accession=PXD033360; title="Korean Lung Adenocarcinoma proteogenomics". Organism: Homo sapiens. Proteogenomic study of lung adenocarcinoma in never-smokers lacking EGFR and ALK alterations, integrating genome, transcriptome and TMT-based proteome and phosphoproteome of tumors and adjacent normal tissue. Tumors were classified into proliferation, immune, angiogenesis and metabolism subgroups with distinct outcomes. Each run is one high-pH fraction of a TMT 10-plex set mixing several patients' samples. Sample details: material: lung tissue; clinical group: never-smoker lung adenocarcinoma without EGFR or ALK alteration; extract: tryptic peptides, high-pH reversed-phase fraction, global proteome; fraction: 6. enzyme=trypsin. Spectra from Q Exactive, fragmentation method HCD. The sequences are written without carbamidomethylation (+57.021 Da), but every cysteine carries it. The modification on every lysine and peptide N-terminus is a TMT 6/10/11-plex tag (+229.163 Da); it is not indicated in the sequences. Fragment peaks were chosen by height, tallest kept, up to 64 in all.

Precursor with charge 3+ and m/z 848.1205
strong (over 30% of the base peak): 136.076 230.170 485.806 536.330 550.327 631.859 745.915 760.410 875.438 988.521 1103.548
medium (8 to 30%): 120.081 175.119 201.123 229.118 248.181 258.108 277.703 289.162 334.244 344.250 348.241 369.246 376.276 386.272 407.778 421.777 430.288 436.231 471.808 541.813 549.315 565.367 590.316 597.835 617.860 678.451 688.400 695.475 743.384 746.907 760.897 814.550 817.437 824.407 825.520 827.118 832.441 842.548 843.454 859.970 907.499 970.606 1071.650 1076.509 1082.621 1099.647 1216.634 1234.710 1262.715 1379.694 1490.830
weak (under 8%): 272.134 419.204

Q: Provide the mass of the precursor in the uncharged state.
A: Applying (m/z − 1.00728) × 3 yields 2541.340 Da.

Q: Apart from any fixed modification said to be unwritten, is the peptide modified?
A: Yes. Reportable: oxidation on M14.

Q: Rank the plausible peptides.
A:
* RPVLFQEYLDIDQM[+15.9949]IFNR | 90%

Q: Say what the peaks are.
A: 550.327 [b_7^2] | 745.915 [b_10^2] | 760.410 [y_6-CH4SO] | 1103.548 [y_9-CH4SO] | 631.859 [b_8^2] | 485.806 [b_6^2] | 136.076 [Y immonium] | 875.438 [y_7-CH4SO] | 230.170 [tag ion] | 988.521 [b_14-H2O^2] | 120.081 [F immonium] | 1099.647 [b_7] | 175.119 [y_1] | 678.451 [b_4-NH3] | 859.970 [b_12^2] | 1216.634 [y_10-CH4SO] | 1071.650 [a_7] | 421.777 [b_5^2] | 436.231 [y_3] | 688.400 [b_9^2] | 565.367 [b_3-NH3] | 970.606 [b_6] | 842.548 [b_5] | 1490.830 [b_10] | 386.272 [b_1] | 1379.694 [y_11-CH4SO] | 549.315 [y_4] | 201.123 [internal LD-CO] | 695.475 [b_4] | 1262.715 [b_8] | 825.520 [b_5-NH3] | 824.407 [y_6] | 814.550 [a_5] | 289.162 [y_2] | 348.241 [b_4^2] | 1234.710 [a_8] | 1082.621 [b_7-NH3] | 541.813 [b_7-NH3^2] | 229.118 [internal LD] | 258.108 [internal QE] | 272.134 [y_2-NH3] | 419.204 [y_3-NH3]